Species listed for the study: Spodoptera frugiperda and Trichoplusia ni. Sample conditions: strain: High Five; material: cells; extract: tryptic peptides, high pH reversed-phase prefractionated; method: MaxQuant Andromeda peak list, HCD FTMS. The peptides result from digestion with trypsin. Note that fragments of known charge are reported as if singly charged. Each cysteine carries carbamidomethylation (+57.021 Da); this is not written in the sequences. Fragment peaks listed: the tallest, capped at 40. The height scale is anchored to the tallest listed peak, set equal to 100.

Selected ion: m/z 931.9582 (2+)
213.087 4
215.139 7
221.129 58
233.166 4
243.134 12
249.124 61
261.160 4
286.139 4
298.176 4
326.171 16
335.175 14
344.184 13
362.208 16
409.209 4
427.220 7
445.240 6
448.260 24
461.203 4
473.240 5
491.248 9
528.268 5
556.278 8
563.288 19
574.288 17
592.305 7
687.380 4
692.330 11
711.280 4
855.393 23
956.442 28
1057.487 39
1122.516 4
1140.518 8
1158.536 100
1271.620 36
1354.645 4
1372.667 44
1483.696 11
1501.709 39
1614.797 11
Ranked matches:
1) TFIETITTTYEDLGMK - secure
Formula: C83H131N17O29S
Error: -0.0 ppm
Bonds covered: 12 of 15
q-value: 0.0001
Species: Trichoplusia ni
Observed mass: 1861.902 Da
Order taken from the database: T1-F2, G14-K16
Ions assigned: 335.18 [y3], 448.26 [y4], 563.29 [y5], 692.33 [y6], 855.39 [y7], 956.44 [y8], 1057.49 [y9], 1158.54 [y10], 1271.62 [y11], 1372.67 [y12], 1501.71 [y13], 1614.80 [y14], 249.12 [b2], 362.21 [b3], 491.25 [b4], 1140.52 [y10-H2O], 1483.70 [y13-H2O], 473.24 [b4-H2O], 574.29 [b5-H2O], 221.13 [a2], 215.14 [TI internal], 233.17 [FI-CO internal], 243.13 [IE internal], 261.16 [FI internal], 286.14 [DLG internal], 326.17 [IET-H2O internal], 344.18 [IET internal]